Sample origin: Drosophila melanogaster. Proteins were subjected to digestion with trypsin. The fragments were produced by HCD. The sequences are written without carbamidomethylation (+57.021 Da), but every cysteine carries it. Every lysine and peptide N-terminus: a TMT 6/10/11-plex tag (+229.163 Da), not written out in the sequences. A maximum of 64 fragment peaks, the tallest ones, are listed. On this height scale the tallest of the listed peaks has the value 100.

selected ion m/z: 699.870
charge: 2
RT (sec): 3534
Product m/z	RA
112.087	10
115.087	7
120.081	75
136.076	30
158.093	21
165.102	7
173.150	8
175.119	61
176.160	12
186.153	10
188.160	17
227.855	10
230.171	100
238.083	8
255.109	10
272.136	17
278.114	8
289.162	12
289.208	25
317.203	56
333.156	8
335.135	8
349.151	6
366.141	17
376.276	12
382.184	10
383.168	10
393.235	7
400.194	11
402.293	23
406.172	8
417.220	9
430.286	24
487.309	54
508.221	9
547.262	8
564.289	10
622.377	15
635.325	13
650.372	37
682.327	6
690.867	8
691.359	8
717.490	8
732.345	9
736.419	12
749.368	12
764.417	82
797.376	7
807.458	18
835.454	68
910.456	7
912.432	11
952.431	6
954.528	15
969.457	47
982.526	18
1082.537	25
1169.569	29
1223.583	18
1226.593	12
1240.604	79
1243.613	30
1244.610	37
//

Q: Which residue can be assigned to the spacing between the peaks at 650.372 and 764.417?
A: Peak-to-peak difference 114.045; matches asparagine (N), residue mass 114.043.

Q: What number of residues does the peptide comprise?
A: Its length is 10 residues.

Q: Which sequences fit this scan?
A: SIGYNAFQNR 99%

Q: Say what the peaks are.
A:
112.087  imm R-NH3
120.081  imm F
136.076  imm Y
158.093  y1-NH3
175.119  y1
230.171  intact tag
272.136  y2-NH3
278.114  internal YN
289.162  y2
289.208  a1
317.203  b1
333.156  internal NAF
335.135  internal GYN
349.151  internal YNA
400.194  y3-NH3
402.293  a2
406.172  internal GYNA
417.220  y3
430.286  b2
487.309  b3
547.262  y4-NH3
564.289  y4
622.377  a4
635.325  y5
650.372  b4
690.867  prec-H2O^2
691.359  prec-NH3^2
732.345  y6-NH3
736.419  a5
749.368  y6
764.417  b5
807.458  a6
835.454  b6
912.432  y7
952.431  y8-NH3
954.528  a7
969.457  y8
982.526  b7
1082.537  y9

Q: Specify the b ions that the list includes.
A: b1, b2, b3, b4, b5, b6 and b7.

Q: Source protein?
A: GH16740p (GstT4, Q8MRM0), residues 182 to 191; the same sequence is also encoded elsewhere (other genes: 1).

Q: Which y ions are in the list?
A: y1, y2, y3, y4, y5, y6, y7, y8 and y9.